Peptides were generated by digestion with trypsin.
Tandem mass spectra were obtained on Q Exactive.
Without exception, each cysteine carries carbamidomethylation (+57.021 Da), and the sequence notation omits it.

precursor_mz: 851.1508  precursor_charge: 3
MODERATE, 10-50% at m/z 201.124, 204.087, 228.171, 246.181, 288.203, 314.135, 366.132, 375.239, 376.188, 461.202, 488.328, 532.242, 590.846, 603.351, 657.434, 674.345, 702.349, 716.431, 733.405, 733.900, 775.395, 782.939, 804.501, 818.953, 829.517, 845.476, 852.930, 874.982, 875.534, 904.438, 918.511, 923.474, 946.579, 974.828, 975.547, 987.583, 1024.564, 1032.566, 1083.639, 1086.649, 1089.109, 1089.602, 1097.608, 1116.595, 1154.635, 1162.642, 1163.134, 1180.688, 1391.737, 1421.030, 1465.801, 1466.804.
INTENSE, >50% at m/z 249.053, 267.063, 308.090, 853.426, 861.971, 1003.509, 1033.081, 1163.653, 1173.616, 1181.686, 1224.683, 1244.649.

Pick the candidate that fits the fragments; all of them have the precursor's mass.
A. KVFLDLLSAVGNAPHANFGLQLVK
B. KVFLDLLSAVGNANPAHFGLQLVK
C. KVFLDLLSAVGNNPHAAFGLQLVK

The answer is C. Matches among the b and y ions: 20 for A, 20 for B and 25 for C.

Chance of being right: 0.99
Annotation:
246.181,y2
657.434,y6
804.501,y7
875.534,y8
946.579,y9
1083.639,y10
1180.688,y11
590.846,y11^2
1465.801,y14
733.405,y14^2
782.939,y15^2
861.971,y17^2
918.511,y18^2
1032.566,y20^2
1089.109,y21^2
1162.642,y22^2
228.171,b2
375.239,b3
488.328,b4
603.351,b5
716.431,b6
829.517,b7
987.583,b9
1086.649,b10
1033.081,b20^2
1163.653,y11-NH3
1391.737,y13-NH3
1024.564,b20-NH3^2
845.476,precursor-NH3^3
201.124,LS internal
376.188,FLD internal
1089.602,y21^2 isotope
1163.134,y22^2 isotope
1181.686,y11 isotope
1466.804,y14 isotope